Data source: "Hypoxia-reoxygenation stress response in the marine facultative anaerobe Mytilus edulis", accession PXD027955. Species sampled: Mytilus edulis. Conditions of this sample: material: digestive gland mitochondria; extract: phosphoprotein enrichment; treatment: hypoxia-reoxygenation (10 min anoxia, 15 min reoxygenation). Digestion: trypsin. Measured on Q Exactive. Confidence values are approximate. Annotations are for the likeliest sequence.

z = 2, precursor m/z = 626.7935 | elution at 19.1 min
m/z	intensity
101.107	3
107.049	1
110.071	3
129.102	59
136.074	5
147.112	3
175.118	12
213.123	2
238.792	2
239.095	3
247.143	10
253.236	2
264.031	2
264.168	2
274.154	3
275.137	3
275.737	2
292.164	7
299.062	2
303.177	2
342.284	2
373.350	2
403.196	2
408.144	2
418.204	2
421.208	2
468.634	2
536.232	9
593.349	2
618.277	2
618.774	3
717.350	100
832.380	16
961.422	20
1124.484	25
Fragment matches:
  175.118 y1
  418.204 y3
  717.350 y6
  832.380 y7
  961.422 y8
  1124.484 y9
  292.164 b2
  421.208 b3
  536.232 b4
  274.154 b2-H2O
  275.137 b2-NH3
  403.196 b3-H2O
  101.107 a1
  264.168 a2
  618.277 prec-NH3++
  136.074 imm. Y
  618.774 prec-NH3++ iso1
Assignment: KYEDPTTNER
ID confidence: confident
Competing matches: none
Precursor mass error: -0.6 ppm
Bonds covered: 6 of 9
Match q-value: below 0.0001
Species: Mytilus edulis
Order taken from the database: P5-T7, N8-E9